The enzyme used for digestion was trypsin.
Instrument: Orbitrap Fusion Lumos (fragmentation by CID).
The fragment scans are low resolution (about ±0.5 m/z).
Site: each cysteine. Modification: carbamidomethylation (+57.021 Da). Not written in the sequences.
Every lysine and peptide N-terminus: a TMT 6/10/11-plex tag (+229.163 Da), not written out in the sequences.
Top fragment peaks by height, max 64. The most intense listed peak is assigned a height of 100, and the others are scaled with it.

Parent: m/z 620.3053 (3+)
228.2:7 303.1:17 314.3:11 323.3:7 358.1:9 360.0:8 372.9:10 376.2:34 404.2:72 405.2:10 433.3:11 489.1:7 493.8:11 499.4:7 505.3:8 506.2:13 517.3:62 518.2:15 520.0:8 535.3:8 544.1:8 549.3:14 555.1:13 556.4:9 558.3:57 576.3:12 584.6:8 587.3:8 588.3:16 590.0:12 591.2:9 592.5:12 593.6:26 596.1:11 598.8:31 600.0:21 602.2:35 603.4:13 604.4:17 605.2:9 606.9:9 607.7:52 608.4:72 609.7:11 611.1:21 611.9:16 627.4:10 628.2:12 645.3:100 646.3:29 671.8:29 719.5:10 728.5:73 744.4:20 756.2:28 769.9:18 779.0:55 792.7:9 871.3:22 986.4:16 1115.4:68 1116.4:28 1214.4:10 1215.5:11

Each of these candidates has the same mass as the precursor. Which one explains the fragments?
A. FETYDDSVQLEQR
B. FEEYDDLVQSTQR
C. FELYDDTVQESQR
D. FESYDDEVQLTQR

The peptide is FESYDDEVQLTQR (D). b and y ion matches: 4 for A, 4 for B, 2 for C and 14 for D.

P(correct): 99%
Interpreted peaks: 645.3 = y5, 728.5 = b10^2+, 404.2 = y3, 1115.4 = b7, 517.3 = y4, 558.3 = b7^2+, 779.0 = b11^2+, 607.7 = b8^2+, 598.8 = b8-H2O^2+, 671.8 = b9^2+, 646.3 = y5 13C, 1116.4 = b7 13C, 756.2 = b4, 871.3 = b5, 744.4 = y6, 769.9 = b11-H2O^2+, 303.1 = y2, 986.4 = b6, 518.2 = y4 13C, 549.3 = b7-H2O^2+, 506.2 = b2, 493.8 = b6^2+, 627.4 = y5-H2O, 719.5 = b10-H2O^2+, 372.9 = y6^2+, 1214.4 = b8, 405.2 = y3 13C, 499.4 = y4-H2O, 323.3 = y5^2+